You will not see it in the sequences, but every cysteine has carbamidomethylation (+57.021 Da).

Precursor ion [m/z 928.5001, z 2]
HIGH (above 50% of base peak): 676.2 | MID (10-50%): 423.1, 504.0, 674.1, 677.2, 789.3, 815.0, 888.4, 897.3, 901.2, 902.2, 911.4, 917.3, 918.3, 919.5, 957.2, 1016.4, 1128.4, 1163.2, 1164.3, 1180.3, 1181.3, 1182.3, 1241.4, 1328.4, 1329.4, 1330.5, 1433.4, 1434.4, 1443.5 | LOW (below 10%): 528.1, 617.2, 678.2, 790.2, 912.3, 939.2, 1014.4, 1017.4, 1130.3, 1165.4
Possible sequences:
#1 NIADNPTNVQLPGVYIK (confidence 99%)
Elemental formula: C83H134N22O26 | Mass error: +0.9 ppm | Explained intensity: 54% | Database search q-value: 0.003 | Observed mass: 1854.986 Da | Stretches of unproven order: N1-I2, A3-N5, P6-T7, P12-V14, Y15-K17
Identified fragments: y6+ 676.2, y6+ iso1 677.2, b11+ 1180.3, y12+ 1328.4, y8+ 917.3, b11+ iso1 1181.3, y7+ 789.3, y3+ 423.1, b14+ 1433.4, y9+ 1016.4, y8+ iso1 918.3, b14+ iso1 1434.4, y15++ 815.0, y9+ iso1 1017.4, b5+ 528.1, y7+ iso1 790.2, y10+ 1130.3, b9+ 939.2

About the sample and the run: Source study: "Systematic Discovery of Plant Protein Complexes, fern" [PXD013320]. Organism of origin: Ceratopteris richardii. Sample conditions: run type: fraction series; material: frond extract; extract: native extract, size exclusion chromatography. Proteolysis was carried out with trypsin. The instrument in this experiment was Orbitrap Fusion. Fragment tolerance: 0.5 m/z.